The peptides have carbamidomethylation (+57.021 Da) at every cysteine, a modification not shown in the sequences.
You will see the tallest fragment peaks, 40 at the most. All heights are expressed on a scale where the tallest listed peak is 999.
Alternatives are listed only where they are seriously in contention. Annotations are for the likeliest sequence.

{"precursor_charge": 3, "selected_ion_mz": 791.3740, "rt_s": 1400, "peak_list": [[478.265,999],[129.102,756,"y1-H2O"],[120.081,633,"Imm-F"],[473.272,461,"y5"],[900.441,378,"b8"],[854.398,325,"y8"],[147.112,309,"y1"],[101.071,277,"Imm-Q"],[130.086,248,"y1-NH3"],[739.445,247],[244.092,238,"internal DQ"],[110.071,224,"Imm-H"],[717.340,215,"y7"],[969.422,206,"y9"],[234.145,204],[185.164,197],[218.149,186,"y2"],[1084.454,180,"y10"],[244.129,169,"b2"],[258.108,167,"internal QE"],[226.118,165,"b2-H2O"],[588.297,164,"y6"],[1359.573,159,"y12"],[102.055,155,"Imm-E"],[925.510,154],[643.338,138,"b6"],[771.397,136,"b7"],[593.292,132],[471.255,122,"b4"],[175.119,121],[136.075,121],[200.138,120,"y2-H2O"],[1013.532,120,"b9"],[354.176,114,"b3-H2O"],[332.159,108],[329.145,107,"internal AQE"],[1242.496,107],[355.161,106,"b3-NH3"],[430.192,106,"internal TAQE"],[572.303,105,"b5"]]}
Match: KDQVTAQEIFQDN[Deamidated]HEDGPTAK
Confidence: 99%
PTMs: deamidation on N13
Elemental formula: C100H154N28O39
Calculated monoisotopic mass: 2371.0928 Da
Mass error: +3.1 ppm
Share of listed intensity explained: 74%
Observed mass: 2371.100 Da
Order not shown by the fragments: K1-D2, Q3-V4, F10-Q11, G17-T19

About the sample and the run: Species sampled: Homo sapiens. Recorded for this sample: strain: SW480; material: colon carcinoma cells; treatment: KP1537; extract: cytoplasmic fraction; method: shotgun LC-MS/MS, Q Exactive. Proteolysis: trypsin. Fragmentation by HCD.